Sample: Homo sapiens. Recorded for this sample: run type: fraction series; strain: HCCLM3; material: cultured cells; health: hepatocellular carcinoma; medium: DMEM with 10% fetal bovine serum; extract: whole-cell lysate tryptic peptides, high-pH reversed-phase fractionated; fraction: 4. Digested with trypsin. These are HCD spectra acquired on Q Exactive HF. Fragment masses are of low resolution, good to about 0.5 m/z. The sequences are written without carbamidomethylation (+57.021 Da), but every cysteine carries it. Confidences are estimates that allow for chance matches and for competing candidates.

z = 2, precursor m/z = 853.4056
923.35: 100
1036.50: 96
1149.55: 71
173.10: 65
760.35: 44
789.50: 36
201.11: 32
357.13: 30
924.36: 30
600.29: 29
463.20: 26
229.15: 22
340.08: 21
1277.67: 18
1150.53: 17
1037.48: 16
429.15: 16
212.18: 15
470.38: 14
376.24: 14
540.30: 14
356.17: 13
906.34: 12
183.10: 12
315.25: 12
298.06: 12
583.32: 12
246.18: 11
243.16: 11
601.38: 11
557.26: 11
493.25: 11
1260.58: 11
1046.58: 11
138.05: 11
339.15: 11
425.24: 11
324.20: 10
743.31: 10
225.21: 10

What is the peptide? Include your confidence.
TVNNQLIYCHSNSR
P(correct): 99%
Other contenders: n/a

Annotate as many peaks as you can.
a2 (173.10); b2-H2O (183.10); b2 (201.11); b3-NH3 (298.06); b3 (315.25); y3 (376.24); b4 (429.15); y4 (463.20); b5-NH3 (540.30); b5 (557.26); y5-NH3 (583.32); y5 (600.29); y5 isotope (601.38); y6-NH3 (743.31); y6 (760.35); y7-NH3 (906.34); y7 (923.35); y7 isotope (924.36); y8 (1036.50); y8 isotope (1037.48); y9 (1149.55); y9 isotope (1150.53); y10-NH3 (1260.58); y10 (1277.67)